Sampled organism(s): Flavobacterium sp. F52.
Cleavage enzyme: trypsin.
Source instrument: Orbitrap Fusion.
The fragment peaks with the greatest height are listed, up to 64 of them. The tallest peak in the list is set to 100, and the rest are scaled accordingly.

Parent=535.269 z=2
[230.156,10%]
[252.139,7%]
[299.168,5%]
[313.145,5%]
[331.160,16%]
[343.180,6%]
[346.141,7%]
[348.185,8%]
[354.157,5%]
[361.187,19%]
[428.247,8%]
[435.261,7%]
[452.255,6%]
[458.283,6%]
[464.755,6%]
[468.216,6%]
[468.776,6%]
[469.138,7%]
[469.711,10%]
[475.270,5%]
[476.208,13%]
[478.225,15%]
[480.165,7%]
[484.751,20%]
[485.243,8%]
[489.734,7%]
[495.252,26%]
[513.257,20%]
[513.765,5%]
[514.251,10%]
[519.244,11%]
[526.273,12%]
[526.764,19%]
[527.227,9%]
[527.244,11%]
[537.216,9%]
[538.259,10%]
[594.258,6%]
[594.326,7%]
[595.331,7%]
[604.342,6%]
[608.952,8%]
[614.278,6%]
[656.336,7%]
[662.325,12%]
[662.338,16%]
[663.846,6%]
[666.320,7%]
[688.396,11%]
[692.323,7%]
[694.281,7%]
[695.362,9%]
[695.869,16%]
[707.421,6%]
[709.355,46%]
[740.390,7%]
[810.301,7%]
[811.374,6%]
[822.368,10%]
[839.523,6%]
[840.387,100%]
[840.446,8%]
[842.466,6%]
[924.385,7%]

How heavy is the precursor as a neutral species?
Applying (m/z − 1.00728) × 2 yields 1068.523 Da.

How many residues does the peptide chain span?
Residues: 9.

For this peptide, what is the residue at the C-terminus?
That is lysine (K).

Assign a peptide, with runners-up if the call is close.
TKMDVFNSK
P(correct): 99%

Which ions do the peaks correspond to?
m/z 331.160: y3-NH3
m/z 343.180: b3-H2O
m/z 346.141: int(MDV)
m/z 348.185: y3
m/z 361.187: b3
m/z 476.208: b4
m/z 478.225: y4-NH3
m/z 484.751: y8++
m/z 495.252: y4
m/z 526.273: parent-H2O++
m/z 526.764: parent-NH3++
m/z 594.326: y5
m/z 692.323: y6-NH3
m/z 709.355: y6
m/z 822.368: y7-H2O
m/z 840.387: y7

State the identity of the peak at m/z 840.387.
At m/z 840.387: y7, corresponding to the last 7 residues (MDVFNSK), charge 1+.

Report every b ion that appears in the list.
b3 and b4.